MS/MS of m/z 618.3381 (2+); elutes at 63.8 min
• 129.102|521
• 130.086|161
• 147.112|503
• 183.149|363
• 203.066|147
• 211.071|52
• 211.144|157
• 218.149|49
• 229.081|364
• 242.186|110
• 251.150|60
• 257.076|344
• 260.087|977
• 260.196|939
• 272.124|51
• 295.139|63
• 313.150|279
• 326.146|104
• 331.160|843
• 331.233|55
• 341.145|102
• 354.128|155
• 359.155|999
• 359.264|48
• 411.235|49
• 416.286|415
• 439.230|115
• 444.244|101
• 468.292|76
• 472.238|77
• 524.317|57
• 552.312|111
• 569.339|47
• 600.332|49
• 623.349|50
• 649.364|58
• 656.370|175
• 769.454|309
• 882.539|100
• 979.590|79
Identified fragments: 147.112 = y1 +K, 218.149 = y2 +A, 331.233 = y3 +L, 468.292 = y4 +H, 569.339 = y5 +T, 656.370 = y6 +S, 769.454 = y7 +I, 882.539 = y8 +I, 979.590 = y9 +P, 257.076 = b2 +[Delta:H(2)C(2)]-DD, 354.128 = b3 +P, 129.102 = y1-H2O, 130.086 = y1-NH3, 552.312 = y5-NH3, 229.081 = a2, 326.146 = internal-STH, 439.230 = internal-ISTH, 649.364 = internal-PIISTH
Proposed peptide: [Delta:H(2)C(2)]-DDPIISTHLAK (0.75)

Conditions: Material from Homo sapiens was analysed. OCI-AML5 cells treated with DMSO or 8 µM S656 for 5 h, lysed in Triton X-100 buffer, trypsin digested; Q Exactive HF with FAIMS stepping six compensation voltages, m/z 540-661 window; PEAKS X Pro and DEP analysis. Sample conditions: strain: OCI-AML5; material: cells. Protein cleavage by trypsin. Mass spectrometer Q Exactive HF, fragmentation HCD.